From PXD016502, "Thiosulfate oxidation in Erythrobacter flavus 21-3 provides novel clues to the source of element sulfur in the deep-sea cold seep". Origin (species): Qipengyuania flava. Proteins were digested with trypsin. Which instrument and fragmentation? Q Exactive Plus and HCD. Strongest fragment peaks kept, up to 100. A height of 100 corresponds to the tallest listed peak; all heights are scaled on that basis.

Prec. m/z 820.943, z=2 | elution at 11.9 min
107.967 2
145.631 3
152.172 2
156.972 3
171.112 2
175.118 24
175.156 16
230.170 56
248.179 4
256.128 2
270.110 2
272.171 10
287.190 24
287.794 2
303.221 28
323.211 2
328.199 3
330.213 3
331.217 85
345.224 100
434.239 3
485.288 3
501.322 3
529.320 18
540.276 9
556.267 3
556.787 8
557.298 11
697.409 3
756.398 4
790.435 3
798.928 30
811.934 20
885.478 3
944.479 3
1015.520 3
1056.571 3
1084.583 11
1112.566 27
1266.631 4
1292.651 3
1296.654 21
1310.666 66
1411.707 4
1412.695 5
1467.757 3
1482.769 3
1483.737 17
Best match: (+229.16)-TPTPASTAQPDGIR (confidence 99%)
PTMs: a TMT 6/10/11-plex tag on the N-terminus
Monoisotopic mass: 1639.8732 Da
Matched intensity: 78%
Bonds covered: 8 of 13
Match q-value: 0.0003
Organism: Qipengyuania flava
Fragment annotation: int GI = 171.11, y1 = 175.12, whole tag = 230.17, int PAS = 256.13, int PDG = 270.11, a1 = 303.22, y3-17 = 328.20, b1 = 331.22, y3 = 345.22, a3 = 501.32, b3 = 529.32, y5-17 = 540.28, int PASTAQ = 556.27, y11(2+) = 556.79, y5 = 557.30, b5 = 697.41, y7 = 756.40, precursor-18(2+) = 811.93, b7 = 885.48, y9 = 944.48, y10 = 1015.52, b9 = 1084.58, y11 = 1112.57, y13-18 = 1292.65, b11 = 1296.65, y13 = 1310.67